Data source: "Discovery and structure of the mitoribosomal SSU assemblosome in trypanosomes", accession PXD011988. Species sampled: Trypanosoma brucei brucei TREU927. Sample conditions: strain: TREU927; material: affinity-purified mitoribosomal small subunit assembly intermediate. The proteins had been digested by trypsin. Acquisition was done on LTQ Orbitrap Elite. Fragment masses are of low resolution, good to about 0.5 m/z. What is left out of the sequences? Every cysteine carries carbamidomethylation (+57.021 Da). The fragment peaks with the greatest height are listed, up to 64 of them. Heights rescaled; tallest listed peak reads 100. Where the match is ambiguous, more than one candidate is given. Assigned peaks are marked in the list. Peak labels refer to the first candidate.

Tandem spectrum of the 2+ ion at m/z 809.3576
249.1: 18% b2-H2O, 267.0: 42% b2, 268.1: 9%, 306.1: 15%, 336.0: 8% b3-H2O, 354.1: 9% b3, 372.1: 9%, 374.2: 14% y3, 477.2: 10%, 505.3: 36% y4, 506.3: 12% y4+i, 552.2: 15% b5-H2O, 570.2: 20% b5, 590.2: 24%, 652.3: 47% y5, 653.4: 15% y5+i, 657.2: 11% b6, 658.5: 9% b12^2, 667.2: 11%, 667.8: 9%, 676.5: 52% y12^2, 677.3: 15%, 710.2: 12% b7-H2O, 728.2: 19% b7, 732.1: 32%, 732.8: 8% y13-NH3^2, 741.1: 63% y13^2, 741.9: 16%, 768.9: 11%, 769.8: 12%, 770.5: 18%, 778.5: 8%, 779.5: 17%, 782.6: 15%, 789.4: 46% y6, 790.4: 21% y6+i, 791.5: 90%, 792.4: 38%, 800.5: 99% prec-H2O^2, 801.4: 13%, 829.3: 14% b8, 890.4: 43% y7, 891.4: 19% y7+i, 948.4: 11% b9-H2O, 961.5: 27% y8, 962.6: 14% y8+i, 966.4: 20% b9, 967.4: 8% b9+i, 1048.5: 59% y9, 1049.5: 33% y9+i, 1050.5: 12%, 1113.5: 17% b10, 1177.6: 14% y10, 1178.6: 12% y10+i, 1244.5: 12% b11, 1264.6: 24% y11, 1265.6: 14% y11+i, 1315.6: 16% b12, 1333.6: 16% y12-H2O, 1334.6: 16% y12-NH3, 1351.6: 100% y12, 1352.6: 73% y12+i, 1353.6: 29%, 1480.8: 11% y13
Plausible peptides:
1. HESSESATHFMAQR - secure
Modifications: none; Elemental formula: C66H100N22O24S; Calculated monoisotopic mass: 1616.7002 Da; Precursor mass error: +0.3 ppm; Share of listed intensity explained: 73%; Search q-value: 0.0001; Protein's organism: Trypanosoma brucei